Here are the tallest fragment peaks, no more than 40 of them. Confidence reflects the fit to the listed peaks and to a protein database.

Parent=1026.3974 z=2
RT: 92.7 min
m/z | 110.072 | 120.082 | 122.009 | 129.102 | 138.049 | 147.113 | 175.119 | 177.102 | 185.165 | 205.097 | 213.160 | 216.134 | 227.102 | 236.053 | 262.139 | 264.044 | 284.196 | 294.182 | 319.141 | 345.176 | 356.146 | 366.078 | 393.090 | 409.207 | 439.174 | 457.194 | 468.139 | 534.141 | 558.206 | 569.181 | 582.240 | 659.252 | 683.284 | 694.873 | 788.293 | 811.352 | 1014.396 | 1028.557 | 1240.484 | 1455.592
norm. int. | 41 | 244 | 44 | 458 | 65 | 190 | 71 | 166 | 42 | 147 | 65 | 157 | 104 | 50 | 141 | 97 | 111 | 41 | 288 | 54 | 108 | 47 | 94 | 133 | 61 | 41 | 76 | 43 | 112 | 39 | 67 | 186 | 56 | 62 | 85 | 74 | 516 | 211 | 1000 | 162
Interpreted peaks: 147.113 (y1 +K); 262.139 (y2 +D); 409.207 (y3 +F); 558.206 (y4 +C[+45.9877]); 659.252 (y5 +T); 788.293 (y6 +E); 1014.396 (y8 +PE); 1240.484 (y10 +PE); 205.097 (b2 +GF); 319.141 (b3 +N); 468.139 (b4 +C[+45.9877]); 129.102 (y1-18); 177.102 (a2); 216.134 (int. SK); 227.102 (int. PE); 345.176 (int. ESK); 356.146 (int. EPE); 366.078 (int. C[+45.9877]ES); 393.090 (int. NC[+45.9877]E); 457.194 (int. PEET); 582.240 (int. PEPEE); 683.284 (int. PEPEET); 120.082 (immonium F)
Peptide call: GFNC[+45.9877]ESKPEPEETC[+45.9877]FDK, probability 99%
PTMs: methylthio (MMTS) blocking on C4 and methylthio (MMTS) blocking on C14
Molecular formula: C85H126N20O31S4
Mass error: +1.1 ppm
Intensity explained: 78%
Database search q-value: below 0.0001
Measured neutral mass: 2050.780 Da
Order not shown by the fragments: G1-F2, E5-K7, P8-E9, P10-E11

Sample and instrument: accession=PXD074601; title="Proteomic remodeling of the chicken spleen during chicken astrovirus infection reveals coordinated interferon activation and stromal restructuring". The analysed material came from Gallus gallus. Sample conditions: strain: specific-pathogen-free White Leghorn; material: spleen; time: 4 days post-infection. Proteolysis was carried out with trypsin. Spectra were acquired on Q Exactive.